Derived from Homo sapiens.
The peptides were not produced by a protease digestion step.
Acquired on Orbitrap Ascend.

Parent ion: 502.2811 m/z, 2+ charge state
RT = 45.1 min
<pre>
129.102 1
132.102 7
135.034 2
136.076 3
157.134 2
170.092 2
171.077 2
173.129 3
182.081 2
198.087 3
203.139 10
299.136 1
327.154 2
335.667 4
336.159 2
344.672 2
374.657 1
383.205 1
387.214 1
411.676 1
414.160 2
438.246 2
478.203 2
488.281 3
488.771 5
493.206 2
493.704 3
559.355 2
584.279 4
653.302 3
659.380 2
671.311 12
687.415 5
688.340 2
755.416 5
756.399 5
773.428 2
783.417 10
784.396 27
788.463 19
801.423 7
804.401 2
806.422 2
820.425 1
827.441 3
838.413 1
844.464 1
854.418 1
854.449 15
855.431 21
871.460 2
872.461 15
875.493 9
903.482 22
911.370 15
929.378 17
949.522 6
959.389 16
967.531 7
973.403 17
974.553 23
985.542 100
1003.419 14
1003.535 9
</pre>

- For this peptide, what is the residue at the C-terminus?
  Leucine or isoleucine [L/I].

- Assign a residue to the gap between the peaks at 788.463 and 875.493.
  Gap: 87.030 | Match: serine (S) | Residue mass: 87.032

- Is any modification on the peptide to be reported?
  No, none.

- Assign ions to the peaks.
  {"y1": 132.102, "b2-H2O": 198.087, "y2": 203.139, "b3-H2O": 299.136, "b6-H2O++": 335.667, "b6-NH3++": 336.159, "b6++": 344.672, "y8++": 438.246, "y5": 559.355, "b5-NH3": 584.279, "b6-NH3": 671.311, "y6": 687.415, "b6": 688.340, "a7": 773.428, "b7-H2O": 783.417, "b7-NH3": 784.396, "y7": 788.463, "b7": 801.423, "a8": 844.464, "b8-H2O": 854.449, "b8-NH3": 855.431, "b8": 872.461, "y8": 875.493}

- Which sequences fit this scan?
  QSTQRSLAL
Estimated probability: 99%

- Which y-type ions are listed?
  y1, y2, y5, y6, y7 and y8.

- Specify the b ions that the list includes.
  b6, b7 and b8.

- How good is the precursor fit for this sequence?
  Expected m/z 502.2802; deviation +1.8 ppm.